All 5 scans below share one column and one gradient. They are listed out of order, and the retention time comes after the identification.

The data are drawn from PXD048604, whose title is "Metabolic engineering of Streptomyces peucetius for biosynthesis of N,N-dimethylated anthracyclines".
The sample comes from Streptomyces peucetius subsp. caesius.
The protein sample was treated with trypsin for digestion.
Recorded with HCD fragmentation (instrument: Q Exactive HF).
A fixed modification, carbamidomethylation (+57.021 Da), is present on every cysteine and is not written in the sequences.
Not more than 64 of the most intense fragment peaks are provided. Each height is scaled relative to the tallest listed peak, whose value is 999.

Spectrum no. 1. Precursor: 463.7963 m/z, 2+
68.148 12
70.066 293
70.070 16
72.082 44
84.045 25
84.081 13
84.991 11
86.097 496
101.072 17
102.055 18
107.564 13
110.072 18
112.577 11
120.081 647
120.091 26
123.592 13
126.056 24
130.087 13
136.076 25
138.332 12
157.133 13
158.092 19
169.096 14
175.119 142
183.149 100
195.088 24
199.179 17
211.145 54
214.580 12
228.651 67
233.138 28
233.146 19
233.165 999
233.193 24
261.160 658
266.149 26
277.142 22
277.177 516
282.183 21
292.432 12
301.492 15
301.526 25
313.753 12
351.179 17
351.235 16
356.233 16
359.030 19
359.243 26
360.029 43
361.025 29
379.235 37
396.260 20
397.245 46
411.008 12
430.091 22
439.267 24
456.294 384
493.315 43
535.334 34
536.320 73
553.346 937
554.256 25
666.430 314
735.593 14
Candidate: FLLPPALR - secure, 99%
Assignments:
imm P	70.07
imm L/I	86.10
imm F	120.08
y(1)-NH3	158.09
internal PA	169.10
y(1)	175.12
internal LP-CO	183.15
internal LP	211.15
y(4)++	228.65
a(2)	233.17
b(2)	261.16
internal PPA	266.15
y(5)++	277.18
internal PAL	282.18
b(3)-H2O	356.23
y(3)	359.24
internal LPPA	379.24
y(4)-NH3	439.27
y(4)	456.29
y(5)-NH3	536.32
y(5)	553.35
y(6)	666.43
Elution time: 55.5 minutes

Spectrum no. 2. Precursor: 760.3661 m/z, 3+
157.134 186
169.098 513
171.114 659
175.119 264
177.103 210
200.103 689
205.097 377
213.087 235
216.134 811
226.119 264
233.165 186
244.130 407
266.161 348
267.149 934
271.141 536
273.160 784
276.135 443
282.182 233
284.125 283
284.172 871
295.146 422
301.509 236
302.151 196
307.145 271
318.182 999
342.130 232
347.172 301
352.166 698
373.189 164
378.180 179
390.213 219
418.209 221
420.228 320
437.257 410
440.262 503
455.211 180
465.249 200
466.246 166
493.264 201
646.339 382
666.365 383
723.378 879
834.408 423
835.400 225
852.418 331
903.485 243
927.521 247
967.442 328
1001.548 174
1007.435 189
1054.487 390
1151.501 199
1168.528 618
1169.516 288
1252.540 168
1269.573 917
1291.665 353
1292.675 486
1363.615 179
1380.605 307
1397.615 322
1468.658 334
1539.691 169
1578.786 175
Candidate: LGFFFGAAAQTNSDEGPEGVHK - secure, 99%
Assignments:
b(2)	171.11
internal GF-CO	177.10
internal AQ	200.10
internal GF	205.10
y(2)-H2O	266.16
y(2)-NH3	267.15
internal AAQ	271.14
internal FGA	276.14
internal EGP	284.13
y(2)	284.17
internal FF	295.15
b(3)	318.18
internal FGAA	347.17
internal GFF	352.17
y(8)-NH3++	418.21
a(4)	437.26
y(4)	440.26
b(4)	465.25
y(6)	666.37
y(7)	723.38
y(8)-H2O	834.41
y(8)-NH3	835.40
y(8)	852.42
y(9)	967.44
y(10)	1054.49
y(11)-NH3	1151.50
y(11)	1168.53
y(12)-NH3	1252.54
y(12)	1269.57
y(13)-NH3	1380.61
y(13)	1397.62
y(14)	1468.66
y(15)	1539.69
Elution time: 53.1 minutes

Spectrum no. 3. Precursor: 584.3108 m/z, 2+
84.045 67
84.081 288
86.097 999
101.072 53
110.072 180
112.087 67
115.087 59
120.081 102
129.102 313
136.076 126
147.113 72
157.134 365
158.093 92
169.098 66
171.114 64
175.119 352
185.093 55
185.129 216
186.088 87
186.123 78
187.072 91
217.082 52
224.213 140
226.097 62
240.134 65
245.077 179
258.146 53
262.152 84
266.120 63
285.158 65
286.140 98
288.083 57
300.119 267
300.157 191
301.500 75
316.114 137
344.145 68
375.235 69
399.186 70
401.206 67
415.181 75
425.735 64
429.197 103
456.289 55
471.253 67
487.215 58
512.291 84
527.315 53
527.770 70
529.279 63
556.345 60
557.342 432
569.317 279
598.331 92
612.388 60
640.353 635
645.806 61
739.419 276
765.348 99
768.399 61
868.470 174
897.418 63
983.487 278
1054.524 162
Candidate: IADEVAGHLSR - secure, 99%
Assignments:
imm E-H2O	84.05
imm L/I	86.10
imm H	110.07
imm R-NH3	112.09
a(2)	157.13
y(1)-NH3	158.09
internal VA	171.11
y(1)	175.12
b(2)	185.13
internal AD	187.07
internal DE-CO	217.08
internal DE	245.08
y(2)	262.15
y(5)++	285.16
b(3)	300.16
internal ADE	316.11
internal DEV	344.15
y(3)	375.24
a(4)	401.21
internal ADEV	415.18
y(8)-H2O++	425.74
b(4)	429.20
y(4)	512.29
y(10)++	527.77
y(5)	569.32
y(6)	640.35
y(7)	739.42
y(8)	868.47
y(9)	983.49
y(10)	1054.52
Elution time: 26.3 minutes

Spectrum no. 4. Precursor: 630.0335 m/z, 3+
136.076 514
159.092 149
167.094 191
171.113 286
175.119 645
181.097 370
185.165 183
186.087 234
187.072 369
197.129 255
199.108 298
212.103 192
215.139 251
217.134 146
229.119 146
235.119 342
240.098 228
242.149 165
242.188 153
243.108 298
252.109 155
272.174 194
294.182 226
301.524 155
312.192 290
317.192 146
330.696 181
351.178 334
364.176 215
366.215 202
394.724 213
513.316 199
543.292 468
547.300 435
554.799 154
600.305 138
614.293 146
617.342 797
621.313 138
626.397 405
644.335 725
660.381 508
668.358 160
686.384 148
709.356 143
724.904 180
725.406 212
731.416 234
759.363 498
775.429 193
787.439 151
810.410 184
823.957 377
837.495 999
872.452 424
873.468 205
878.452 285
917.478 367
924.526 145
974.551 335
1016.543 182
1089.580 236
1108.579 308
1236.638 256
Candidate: LKPTLVFDHPNPVAIAR - secure, 99%
Assignments:
y(1)	175.12
b(2)	242.19
internal PTL-H2O	294.18
internal PTL	312.19
y(6)	626.40
y(12)++	668.36
y(13)++	724.90
y(13)++ iso1	725.41
y(14)++	775.43
y(15)++	823.96
y(8)	837.50
y(9)	974.55
y(10)	1089.58
y(11)	1236.64
Elution time: 45.7 minutes

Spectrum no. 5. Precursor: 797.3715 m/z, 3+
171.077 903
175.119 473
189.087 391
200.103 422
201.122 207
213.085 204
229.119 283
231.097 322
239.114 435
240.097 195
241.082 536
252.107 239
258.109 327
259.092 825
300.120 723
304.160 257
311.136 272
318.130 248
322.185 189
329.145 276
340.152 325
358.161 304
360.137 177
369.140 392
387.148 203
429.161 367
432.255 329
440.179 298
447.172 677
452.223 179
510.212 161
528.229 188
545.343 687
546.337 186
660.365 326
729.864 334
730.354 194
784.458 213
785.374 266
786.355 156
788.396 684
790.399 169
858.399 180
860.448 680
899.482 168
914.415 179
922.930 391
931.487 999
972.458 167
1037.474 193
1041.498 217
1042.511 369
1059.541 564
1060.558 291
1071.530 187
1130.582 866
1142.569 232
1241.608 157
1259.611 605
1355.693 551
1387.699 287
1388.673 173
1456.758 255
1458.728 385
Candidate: STEEVEEQAQEAQAAEDLKER - secure, 99%
Assignments:
b(2)-H2O	171.08
y(1)	175.12
b(2)	189.09
internal QA	200.10
internal EV-CO	201.12
internal TE-H2O	213.09
internal EV	229.12
internal TE	231.10
internal EQ-H2O	240.10
internal EE-H2O	241.08
internal EQ	258.11
internal EE	259.09
b(3)-H2O	300.12
y(2)	304.16
internal EQA-H2O	311.14
b(3)	318.13
internal EQA	329.15
internal EEV-H2O	340.15
internal EEV	358.16
internal EEQ-H2O	369.14
internal EEQ	387.15
b(4)-H2O	429.16
y(3)	432.26
b(4)	447.17
b(5)-H2O	528.23
y(4)	545.34
y(5)	660.37
y(13)++	729.86
y(14)-NH3++	785.37
y(15)++	858.40
y(7)	860.45
y(16)-NH3++	914.42
y(16)++	922.93
y(8)	931.49
y(17)++	972.46
y(9)-NH3	1042.51
y(9)	1059.54
y(10)	1130.58
y(11)-H2O	1241.61
y(11)	1259.61
y(12)	1387.70
y(13)	1458.73
Elution time: 34.2 minutes